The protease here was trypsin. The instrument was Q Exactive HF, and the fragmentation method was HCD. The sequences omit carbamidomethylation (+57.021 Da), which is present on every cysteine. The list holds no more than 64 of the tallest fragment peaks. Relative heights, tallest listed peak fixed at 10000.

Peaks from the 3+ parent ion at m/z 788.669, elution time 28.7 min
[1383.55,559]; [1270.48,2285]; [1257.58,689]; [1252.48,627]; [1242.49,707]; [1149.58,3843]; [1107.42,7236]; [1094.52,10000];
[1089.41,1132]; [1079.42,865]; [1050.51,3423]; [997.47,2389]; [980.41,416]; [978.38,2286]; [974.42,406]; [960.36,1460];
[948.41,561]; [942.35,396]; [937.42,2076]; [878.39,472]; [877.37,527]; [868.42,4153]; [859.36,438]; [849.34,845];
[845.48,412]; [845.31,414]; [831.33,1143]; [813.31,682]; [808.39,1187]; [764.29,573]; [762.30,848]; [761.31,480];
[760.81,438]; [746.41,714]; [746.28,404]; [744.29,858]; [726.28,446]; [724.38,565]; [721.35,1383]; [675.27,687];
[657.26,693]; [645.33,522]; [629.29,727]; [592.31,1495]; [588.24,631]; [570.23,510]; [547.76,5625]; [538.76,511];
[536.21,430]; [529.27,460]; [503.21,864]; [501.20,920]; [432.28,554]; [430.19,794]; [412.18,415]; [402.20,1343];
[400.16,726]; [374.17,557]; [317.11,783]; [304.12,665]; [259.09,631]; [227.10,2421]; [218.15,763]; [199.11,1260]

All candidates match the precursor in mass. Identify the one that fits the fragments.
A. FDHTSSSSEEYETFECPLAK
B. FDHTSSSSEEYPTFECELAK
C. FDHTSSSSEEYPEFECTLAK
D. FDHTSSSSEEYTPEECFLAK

Best fit: C
Count the b and y ions that match: 14 for A, 15 for B, 19 for C and 14 for D.

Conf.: 99%
Labelled peaks:
y2: 218.15
y4: 432.28
y5: 592.31
y6: 721.35
y7: 868.42
y8: 997.47
y9: 1094.52
y9++: 547.76
y10: 1257.58
y10++: 629.29
b3: 400.16
b4: 501.20
b5: 588.24
b6: 675.27
b7: 762.30
b8: 849.34
b9: 978.38
b10: 1107.42
b11: 1270.48
y9-H2O++: 538.76
b5-H2O: 570.23
b6-H2O: 657.26
b7-H2O: 744.29
b8-H2O: 831.33
b9-H2O: 960.36
b10-H2O: 1089.41
b11-H2O: 1252.48
a10: 1079.42
a11: 1242.49
internal PE-CO: 199.11
internal PE: 227.10
internal EE: 259.09
internal PEF: 374.17
internal PEFE: 503.21
internal PEFECT: 764.29